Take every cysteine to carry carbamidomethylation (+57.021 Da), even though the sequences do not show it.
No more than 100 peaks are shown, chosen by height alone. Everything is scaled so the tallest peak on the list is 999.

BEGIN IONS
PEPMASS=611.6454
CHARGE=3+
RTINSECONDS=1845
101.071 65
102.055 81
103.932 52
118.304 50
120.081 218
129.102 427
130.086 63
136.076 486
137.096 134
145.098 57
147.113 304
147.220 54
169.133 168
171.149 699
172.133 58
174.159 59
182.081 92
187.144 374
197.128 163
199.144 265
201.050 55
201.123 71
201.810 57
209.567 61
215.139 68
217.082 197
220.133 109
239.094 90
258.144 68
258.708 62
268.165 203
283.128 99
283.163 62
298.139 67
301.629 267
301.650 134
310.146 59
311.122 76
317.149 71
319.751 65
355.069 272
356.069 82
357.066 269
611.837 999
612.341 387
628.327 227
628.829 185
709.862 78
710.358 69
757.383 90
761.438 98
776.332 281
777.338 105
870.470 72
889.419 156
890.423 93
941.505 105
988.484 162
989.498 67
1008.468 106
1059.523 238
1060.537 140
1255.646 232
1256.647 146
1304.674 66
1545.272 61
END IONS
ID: VVSEYPVAVLSGHTCSK
Match probability: 0.99
Modifications: only the fixed ones; Chemical formula: C80H129N21O26S; Theoretical neutral mass: 1831.9138 Da; Explained intensity: 49%; Bond coverage: 8 of 16; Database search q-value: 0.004; Protein: Uncharacterized protein LOC108696888 isoform X1 (LOC108696888, A0A8J1L877); Residues: 348-364; Taxon: Xenopus laevis
Marked peaks:
147.113: y(1)+
776.332: y(7)+
889.419: y(8)+
988.484: y(9)+
1059.523: y(10)+
1255.646: y(12)+
628.327: y(12)++
709.862: y(13)++
199.144: b(2)+
129.102: y(1)-H2O+
130.086: y(1)-NH3+
268.165: b(3)-H2O+
171.149: a(2)+
169.133: internal PV-CO
197.128: internal PV
201.123: internal LS
217.082: internal SE
258.144: internal LSG
102.055: immonium E
136.076: immonium Y
628.829: y(12)++ iso1
710.358: y(13)++ iso1
777.338: y(7)+ iso1
890.423: y(8)+ iso1
1256.647: y(12)+ iso1

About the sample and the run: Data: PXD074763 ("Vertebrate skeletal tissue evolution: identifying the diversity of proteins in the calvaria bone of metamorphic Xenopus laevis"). The biological material was derived from Xenopus laevis. Proteins were subjected to digestion with trypsin. These are HCD spectra acquired on Q Exactive HF-X.